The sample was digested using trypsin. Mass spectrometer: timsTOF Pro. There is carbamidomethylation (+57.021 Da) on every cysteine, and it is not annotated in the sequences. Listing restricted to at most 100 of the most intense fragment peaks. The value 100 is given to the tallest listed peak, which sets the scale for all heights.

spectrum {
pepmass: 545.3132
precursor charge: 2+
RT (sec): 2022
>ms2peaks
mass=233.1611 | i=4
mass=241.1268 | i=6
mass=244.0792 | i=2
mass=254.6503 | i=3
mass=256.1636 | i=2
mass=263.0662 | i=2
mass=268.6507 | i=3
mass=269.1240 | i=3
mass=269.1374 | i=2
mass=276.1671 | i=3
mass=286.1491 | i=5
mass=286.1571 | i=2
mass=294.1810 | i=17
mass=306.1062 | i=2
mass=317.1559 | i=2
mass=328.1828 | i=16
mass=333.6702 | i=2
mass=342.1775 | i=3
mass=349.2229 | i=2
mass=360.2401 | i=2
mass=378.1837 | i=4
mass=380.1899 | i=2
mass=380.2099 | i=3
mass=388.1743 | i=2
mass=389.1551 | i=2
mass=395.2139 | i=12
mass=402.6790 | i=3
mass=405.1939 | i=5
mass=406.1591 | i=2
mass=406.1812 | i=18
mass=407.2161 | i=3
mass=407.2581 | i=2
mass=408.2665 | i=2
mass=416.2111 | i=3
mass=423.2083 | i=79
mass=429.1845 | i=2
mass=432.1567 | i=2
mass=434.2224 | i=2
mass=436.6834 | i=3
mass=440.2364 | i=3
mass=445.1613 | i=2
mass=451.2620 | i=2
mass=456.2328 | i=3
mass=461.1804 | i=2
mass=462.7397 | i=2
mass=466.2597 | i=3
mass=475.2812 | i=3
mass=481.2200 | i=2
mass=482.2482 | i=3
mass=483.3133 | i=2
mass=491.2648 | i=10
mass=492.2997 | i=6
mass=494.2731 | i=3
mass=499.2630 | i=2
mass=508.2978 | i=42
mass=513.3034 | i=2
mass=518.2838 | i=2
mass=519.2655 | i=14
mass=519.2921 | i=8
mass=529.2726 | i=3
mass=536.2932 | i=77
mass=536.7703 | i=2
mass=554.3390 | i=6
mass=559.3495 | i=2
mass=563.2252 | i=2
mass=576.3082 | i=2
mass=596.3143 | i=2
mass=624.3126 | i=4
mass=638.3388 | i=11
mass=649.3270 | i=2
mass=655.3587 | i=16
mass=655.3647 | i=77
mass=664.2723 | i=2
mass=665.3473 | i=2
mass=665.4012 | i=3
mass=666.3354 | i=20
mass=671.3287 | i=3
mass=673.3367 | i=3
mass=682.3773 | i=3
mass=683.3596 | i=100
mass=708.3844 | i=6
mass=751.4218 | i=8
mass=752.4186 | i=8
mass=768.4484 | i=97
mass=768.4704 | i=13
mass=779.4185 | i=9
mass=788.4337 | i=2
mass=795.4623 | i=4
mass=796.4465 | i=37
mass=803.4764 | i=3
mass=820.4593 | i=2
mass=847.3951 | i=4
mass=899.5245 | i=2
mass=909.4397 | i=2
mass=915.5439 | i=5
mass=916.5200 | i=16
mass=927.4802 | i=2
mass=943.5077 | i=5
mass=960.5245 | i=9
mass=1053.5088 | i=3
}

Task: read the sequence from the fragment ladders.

For the precursor at m/z 545.3132 in charge state 2+, the neutral mass is 1088.612 Da.

y series, C-terminal end first, starting from the mass of water plus a proton (19.018):
y2 294.1810: +275.1632 = perhaps F + K (order unknown)
y3 407.2581: +113.0771 = L/I
y4 554.3390: +147.0809 = F
From: last y ion; to: whole peptide (MH+); difference: 535.28 = an unassigned stretch

The b ions, taken from the N-terminus, build up from a proton (1.007):
b2 286.1491: +285.1418 = perhaps E + R, or V + W (order unknown)
b3 423.2083: +137.0592 = H
b4 536.2932: +113.0849 = L/I
b5 683.3596: +147.0664 = F
b6 796.4465: +113.0869 = L/I
b7 943.5077: +147.0612 = F
Step from the final b ion to the whole peptide (MH+ - H2O): 128.10 = K

These singly charged ions give only part of the sequence: [285.1418]HLFLFK. L = Leu or Ile.

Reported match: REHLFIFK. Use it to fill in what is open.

285.1418 Da is RE, whose residues add up to 285.144.
Its calculated mass is 1088.613 Da, and the precursor gives 1088.612.

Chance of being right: 0.98
Peak identities:
| m/z | ion |
|---|---|
| 268.6507 | b4(2+) |
| 269.1240 | b2-17 |
| 286.1491 | b2 |
| 294.1810 | y2 |
| 333.6702 | b5-17(2+) |
| 380.1899 | internal-EHL |
| 395.2139 | a3 |
| 405.1939 | b3-18 |
| 406.1812 | b3-17 |
| 407.2581 | y3 |
| 423.2083 | b3 |
| 508.2978 | a4 |
| 518.2838 | b4-18 |
| 519.2655 | b4-17 |
| 536.2932 | b4 |
| 554.3390 | y4 |
| 655.3647 | a5 |
| 665.3473 | b5-18 |
| 666.3354 | b5-17 |
| 683.3596 | b5 |
| 768.4484 | a6 |
| 779.4185 | b6-17 |
| 796.4465 | b6 |
| 943.5077 | b7 |